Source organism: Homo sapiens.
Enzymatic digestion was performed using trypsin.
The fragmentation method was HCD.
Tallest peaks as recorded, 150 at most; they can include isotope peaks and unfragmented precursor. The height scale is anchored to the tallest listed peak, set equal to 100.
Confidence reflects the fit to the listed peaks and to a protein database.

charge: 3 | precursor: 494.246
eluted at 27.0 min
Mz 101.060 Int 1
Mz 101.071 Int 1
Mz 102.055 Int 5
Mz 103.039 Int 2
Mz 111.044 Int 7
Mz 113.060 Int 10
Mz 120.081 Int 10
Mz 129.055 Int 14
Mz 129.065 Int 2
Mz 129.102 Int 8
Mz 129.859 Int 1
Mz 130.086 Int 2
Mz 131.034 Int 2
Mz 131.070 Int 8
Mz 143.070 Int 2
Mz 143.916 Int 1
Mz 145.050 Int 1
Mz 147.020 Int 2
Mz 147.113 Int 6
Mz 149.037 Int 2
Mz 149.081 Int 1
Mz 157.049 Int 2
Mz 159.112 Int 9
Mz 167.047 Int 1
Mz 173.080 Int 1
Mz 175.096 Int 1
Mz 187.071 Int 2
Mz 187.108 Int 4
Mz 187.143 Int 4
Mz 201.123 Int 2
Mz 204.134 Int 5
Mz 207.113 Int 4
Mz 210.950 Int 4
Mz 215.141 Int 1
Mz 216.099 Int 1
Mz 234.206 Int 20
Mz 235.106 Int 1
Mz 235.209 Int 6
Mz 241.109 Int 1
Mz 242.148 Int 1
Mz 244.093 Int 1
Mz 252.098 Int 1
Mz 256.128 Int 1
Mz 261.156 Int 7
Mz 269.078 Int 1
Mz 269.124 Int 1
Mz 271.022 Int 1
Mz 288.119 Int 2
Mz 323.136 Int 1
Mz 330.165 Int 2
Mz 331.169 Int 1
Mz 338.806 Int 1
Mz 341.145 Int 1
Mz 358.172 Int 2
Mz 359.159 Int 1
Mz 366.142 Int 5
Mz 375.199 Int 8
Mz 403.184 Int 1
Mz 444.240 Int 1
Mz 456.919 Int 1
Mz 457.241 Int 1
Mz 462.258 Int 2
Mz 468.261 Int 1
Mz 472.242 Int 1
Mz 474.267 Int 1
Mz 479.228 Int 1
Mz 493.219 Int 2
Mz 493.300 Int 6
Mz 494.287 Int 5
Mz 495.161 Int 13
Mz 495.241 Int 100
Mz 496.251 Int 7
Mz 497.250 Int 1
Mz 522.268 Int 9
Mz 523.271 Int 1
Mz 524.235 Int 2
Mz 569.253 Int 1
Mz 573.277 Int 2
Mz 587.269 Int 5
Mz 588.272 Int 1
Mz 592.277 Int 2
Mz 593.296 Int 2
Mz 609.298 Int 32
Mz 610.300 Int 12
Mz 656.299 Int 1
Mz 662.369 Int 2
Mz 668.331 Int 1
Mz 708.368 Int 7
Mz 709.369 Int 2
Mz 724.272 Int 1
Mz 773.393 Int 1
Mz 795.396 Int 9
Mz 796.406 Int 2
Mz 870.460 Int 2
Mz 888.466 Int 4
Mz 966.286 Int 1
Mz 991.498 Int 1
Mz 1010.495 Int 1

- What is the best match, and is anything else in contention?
  AGETLDVSVSFNGGK [very high]

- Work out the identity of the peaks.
  147.113 (y1+), 204.134 (y2+), 261.156 (y3+), 375.199 (y4+), 522.268 (y5+), 609.298 (y6+), 708.368 (y7+), 795.396 (y8+), 129.065 (b2+), 359.159 (b4+), 472.242 (b5+), 587.269 (b6+), 129.102 (y1-H2O+), 130.086 (y1-NH3+), 187.108 (y2-NH3+), 358.172 (y4-NH3+), 592.277 (y6-NH3+), 496.251 (y10-H2O++), 341.145 (b4-H2O+), 569.253 (b6-H2O+), 668.331 (b7-H2O+), 101.071 (a2+), 187.071 (int GE), 187.143 (int TL-CO), 207.113 (int SF-CO), 215.141 (int TL), 235.106 (int SF), 288.119 (int GET), 330.165 (int TLD), 102.055 (E immonium), 120.081 (F immonium), 331.169 (int TLD M+1), 523.271 (y5+ M+1), 588.272 (b6+ M+1), 610.300 (y6+ M+1), 709.369 (y7+ M+1), 796.406 (y8+ M+1)

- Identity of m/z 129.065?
  m/z 129.065 = b2+; the first 2 residues (AG), charge 1+.

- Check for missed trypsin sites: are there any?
  No missed cleavages.

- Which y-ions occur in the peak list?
  y1, y2, y3, y4, y5, y6, y7 and y8.

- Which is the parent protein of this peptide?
  Anthrax toxin receptor 2 (ANTXR2, P58335), residues 287 to 301.